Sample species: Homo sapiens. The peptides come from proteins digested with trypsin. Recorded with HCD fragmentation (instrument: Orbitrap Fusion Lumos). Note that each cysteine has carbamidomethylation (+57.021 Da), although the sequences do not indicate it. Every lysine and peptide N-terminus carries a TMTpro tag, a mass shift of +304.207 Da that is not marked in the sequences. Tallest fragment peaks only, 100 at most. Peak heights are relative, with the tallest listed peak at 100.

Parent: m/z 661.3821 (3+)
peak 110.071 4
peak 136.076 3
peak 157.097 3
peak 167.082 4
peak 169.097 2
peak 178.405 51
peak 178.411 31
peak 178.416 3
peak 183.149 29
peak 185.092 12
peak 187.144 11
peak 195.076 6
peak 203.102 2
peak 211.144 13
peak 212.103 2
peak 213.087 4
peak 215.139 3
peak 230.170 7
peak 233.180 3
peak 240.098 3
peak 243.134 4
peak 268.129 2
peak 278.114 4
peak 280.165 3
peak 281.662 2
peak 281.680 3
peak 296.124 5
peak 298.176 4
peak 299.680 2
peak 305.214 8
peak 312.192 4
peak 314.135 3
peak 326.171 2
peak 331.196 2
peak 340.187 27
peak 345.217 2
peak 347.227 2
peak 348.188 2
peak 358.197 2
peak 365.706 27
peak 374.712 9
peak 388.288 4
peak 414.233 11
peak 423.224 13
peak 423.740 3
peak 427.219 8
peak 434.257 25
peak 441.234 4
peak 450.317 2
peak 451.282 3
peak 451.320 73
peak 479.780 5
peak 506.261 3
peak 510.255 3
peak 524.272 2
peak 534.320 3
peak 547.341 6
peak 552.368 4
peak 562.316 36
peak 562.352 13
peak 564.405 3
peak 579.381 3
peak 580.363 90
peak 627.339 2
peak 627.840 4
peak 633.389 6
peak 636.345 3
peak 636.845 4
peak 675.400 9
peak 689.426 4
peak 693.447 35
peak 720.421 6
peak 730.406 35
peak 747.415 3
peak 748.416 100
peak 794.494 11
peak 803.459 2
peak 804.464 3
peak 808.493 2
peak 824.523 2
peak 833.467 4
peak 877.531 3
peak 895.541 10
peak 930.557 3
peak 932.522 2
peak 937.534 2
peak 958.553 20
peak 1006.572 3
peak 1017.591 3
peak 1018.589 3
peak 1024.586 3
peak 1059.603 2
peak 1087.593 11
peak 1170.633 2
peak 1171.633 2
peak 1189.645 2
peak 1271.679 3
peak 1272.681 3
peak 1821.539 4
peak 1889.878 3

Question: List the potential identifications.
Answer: EQVSPLETTLEK (confidence 0.99)

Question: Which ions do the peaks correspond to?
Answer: 451.32 is y1 +K | 580.36 is y2 +E | 693.45 is y3 +L | 347.23 is y3^2 | 794.49 is y4 +T | 895.54 is y5 +T | 1024.59 is y6 +E | 434.26 is b1 +E | 562.32 is b2 +Q | 748.42 is b4 +VS | 958.55 is b6 +PL | 1087.59 is b7 +E | 562.35 is y2-H2O | 281.68 is y2-H2O^2 | 877.53 is y5-H2O | 1006.57 is y6-H2O | 730.41 is b4-H2O | 1170.63 is b8-H2O | 1271.68 is b9-H2O | 534.32 is a2 | 633.39 is a3 | 720.42 is a4 | 930.56 is a6 | 1059.60 is a7 | 157.10 is int SP-CO | 167.08 is int SP-H2O | 183.15 is int PL-CO | 185.09 is int SP | 187.14 is int TL-CO | 203.10 is int TT | 211.14 is int PL | 215.14 is int TL | 243.13 is int LE | 280.17 is int SPL-H2O | 298.18 is int SPL | 340.19 is int PLE | 427.22 is int SPLE | 441.23 is int PLET | 305.21 is tag ion | 1171.63 is b8-H2O M+1 | 1272.68 is b9-H2O M+1

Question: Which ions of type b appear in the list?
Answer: b1, b2, b4, b6 and b7.

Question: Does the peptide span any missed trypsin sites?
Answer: None present.

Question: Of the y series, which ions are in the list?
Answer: y1, y2, y3, y4, y5 and y6.